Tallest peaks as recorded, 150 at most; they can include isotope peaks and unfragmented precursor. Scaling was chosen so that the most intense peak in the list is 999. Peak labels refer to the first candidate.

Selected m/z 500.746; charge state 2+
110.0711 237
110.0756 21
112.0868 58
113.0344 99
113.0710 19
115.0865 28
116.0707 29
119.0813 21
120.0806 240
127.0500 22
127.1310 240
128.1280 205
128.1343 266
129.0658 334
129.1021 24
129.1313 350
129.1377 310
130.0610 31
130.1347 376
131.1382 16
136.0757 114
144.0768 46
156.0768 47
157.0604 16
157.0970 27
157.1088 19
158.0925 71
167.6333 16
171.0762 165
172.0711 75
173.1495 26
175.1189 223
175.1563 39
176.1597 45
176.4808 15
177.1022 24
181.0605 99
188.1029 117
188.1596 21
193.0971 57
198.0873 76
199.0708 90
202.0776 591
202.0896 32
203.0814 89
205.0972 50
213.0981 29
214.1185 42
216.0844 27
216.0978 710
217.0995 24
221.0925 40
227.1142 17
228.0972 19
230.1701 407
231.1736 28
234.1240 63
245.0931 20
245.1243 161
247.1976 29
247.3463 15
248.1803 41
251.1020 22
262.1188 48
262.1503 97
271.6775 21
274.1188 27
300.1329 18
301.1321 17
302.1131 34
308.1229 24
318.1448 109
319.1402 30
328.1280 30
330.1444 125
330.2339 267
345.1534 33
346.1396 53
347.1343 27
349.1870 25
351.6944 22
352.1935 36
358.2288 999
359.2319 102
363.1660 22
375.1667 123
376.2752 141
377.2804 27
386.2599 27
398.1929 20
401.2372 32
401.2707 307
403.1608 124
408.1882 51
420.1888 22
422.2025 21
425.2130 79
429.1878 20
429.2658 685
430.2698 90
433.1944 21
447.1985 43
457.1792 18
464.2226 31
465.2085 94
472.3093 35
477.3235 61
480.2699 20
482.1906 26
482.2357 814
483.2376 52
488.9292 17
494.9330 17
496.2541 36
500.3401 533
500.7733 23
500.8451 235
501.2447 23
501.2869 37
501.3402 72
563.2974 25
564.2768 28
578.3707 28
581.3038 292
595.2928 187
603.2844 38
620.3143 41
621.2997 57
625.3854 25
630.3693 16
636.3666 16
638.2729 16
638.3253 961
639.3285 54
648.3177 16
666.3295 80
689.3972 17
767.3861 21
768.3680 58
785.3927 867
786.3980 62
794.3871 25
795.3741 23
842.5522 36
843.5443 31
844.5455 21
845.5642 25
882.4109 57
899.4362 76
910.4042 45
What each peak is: imm(R-17) 112.09, imm(F) 120.08, tag reporter 127.13, tag reporter 128.13, tag reporter 128.13, int. GV-28 129.10, tag reporter 129.13, tag reporter 129.14, tag reporter 130.13, tag reporter 131.14, imm(Y) 136.08, int. GV 157.10, y1-18 157.11, y1-17 158.09, y1 175.12, int. FG-28 177.10, a2 188.10, int. GY-28 193.10, b2-18 198.09, b2-17 199.07, int. FG 205.10, int. GVG 214.12, b2 216.10, b2+i 217.10, int. GY 221.09, int. NF-28 234.12, y2-17 245.12, int. YS 251.10, int. NF 262.12, y2 262.15, int. GYS 308.12, int. NFG 319.14, b3-18 345.15, b3-17 346.14, b3 363.17, b4-17 403.16, y3-17 408.19, b4 420.19, y3 425.21, y4-18 464.22, y4-17 465.21, y4 482.24, y4+i 483.24, y5-18 563.30, y5-17 564.28, y5 581.30, y6-18 620.31, y6-17 621.30, y6 638.33, y6+i 639.33, y7-18 767.39, y7-17 768.37, y7 785.39, y7+i 786.40, y8-17 882.41, y8 899.44
Sequence: TNFGVGYSR
Certainty: 0.99
Modified residues: none; Chemical formula: C44H65N13O14; Explained intensity: 51%; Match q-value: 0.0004

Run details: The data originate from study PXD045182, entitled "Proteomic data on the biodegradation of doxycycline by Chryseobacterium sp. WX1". Origin (species): Chryseobacterium sp. P567. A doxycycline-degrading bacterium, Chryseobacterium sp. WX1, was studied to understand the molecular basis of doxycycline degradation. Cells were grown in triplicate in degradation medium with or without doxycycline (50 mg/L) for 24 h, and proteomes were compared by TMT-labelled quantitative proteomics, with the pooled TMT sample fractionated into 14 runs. The sample: strain: WX1; material: cells; time: 24 h; medium: doxycycline degradation medium. Proteins were digested with trypsin. The fragmentation method was HCD, and the measurements were made on Orbitrap Exploris 480.